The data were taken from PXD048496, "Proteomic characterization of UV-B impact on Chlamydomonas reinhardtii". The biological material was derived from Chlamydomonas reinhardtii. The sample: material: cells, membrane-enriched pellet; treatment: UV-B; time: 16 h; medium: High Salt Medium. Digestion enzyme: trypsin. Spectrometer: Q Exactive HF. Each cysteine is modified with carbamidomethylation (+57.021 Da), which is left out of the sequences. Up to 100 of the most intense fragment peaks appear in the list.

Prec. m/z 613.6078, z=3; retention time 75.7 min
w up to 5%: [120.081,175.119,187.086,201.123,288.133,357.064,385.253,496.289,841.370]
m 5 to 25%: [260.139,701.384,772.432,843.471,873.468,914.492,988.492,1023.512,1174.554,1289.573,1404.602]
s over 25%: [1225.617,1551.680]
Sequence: TWFDDADDWLRQDR - 99%
Theoretical neutral mass: 1837.8020 Da | Precursor mass error: -0.2 ppm | Backbone bonds with an ion: 7 of 13 | From protein: Photosystem II D2 protein (psbD, P06007) | Residues: 13-26 | Protein's organism: Chlamydomonas reinhardtii | Neutral mass: 1837.802 Da | Order not shown by the fragments: T1-W2, A6-D7, W9-D13
Interpreted peaks: {"120.081": "F immonium", "175.119": "y1", "260.139": "a2", "288.133": "b2", "873.468": "y6", "988.492": "y7", "1174.554": "y9", "1289.573": "y10", "1404.602": "y11", "1551.680": "y12"}